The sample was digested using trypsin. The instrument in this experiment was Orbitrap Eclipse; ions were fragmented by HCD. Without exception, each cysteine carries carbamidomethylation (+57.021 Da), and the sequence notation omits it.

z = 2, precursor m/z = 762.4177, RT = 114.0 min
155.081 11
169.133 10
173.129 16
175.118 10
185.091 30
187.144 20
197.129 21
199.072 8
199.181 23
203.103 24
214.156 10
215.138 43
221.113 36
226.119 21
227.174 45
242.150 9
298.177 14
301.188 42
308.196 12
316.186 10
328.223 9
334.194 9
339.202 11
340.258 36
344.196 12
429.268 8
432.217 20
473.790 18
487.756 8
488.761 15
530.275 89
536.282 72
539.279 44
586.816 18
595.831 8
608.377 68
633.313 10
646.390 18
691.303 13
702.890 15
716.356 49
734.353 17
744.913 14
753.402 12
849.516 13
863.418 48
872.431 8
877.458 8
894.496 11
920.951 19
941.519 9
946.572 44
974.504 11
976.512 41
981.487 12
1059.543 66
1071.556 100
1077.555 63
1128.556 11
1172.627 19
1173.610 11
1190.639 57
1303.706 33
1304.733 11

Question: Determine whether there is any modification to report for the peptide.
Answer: None to report.

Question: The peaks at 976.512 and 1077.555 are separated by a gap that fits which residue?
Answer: That is a gap of 101.043, so it matches threonine (T) (residue mass 101.048).

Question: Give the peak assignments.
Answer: 221.11 y2, 334.19 y3, 716.36 b7, 863.42 b8, 432.22 b8 2+, 976.51 b9, 488.76 b9 2+, 1077.56 b10, 539.28 b10 2+, 1190.64 b11, 595.83 b11 2+, 1303.71 b12, 702.89 b13 2+, 203.10 y2-H2O, 316.19 y3-H2O, 429.27 y4-H2O, 1059.54 b10-H2O, 530.28 b10-H2O 2+, 1172.63 b11-H2O, 1173.61 b11-NH3, 586.82 b11-H2O 2+, 753.40 prec-H2O 2+, 187.14 internal-IT-CO, 197.13 internal-IT-H2O, 199.18 internal-IL-CO, 215.14 internal-IT, 227.17 internal-IL, 328.22 internal-ITI

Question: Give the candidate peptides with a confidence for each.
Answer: KGTDTNVFITILTT - 99%

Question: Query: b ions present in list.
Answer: b7, b8, b9, b10, b11, b12 and b13.

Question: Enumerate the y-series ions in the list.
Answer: y2 and y3.

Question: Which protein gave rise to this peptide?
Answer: Annexin (Anxa1, G3I5L3), residues 214 to 227; the same sequence is also encoded elsewhere (other genes: 1).